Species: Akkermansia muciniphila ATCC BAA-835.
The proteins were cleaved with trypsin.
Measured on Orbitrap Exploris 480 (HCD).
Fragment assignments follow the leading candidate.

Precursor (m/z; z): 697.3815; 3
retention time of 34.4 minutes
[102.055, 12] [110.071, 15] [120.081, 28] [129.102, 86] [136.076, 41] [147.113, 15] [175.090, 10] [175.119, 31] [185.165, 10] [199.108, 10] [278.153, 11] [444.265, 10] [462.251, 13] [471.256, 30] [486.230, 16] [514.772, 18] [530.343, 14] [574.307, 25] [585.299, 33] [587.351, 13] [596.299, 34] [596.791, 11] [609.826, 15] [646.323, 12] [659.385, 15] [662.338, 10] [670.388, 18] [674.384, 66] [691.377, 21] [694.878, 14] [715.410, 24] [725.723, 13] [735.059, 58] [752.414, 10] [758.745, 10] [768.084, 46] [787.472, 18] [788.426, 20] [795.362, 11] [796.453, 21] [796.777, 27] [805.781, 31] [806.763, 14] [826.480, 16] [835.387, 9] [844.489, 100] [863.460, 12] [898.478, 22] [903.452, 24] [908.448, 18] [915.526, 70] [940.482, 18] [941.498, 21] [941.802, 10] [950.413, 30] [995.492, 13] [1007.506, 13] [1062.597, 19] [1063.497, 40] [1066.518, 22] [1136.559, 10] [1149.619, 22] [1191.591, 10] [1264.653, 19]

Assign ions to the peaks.
y1 +R = 175.119; y5 = 587.351; y6 +S = 674.384; y7 +I = 787.472; y8 +G = 844.489; y9 +A = 915.526; y10 +F = 1062.597; y11 +S = 1149.619; y12 +D = 1264.653; b4 = 486.230; b5 +V = 585.299; b7 +LK = 826.480; b8 +D = 941.498; b8²⁺ = 471.256; b9²⁺ +S = 514.772; b8-H2O²⁺ = 462.251; p-H2O³⁺ = 691.377; immonium E = 102.055; immonium F = 120.081

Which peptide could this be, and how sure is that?
#1 RAEEVLKDSFAGISAEVLR (very strong, 99%)

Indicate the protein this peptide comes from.
DNA recombination protein RmuC (Amuc_0178, B2ULX8), residues 55 to 73.

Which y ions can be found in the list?
y1, y5, y6, y7, y8, y9, y10, y11 and y12.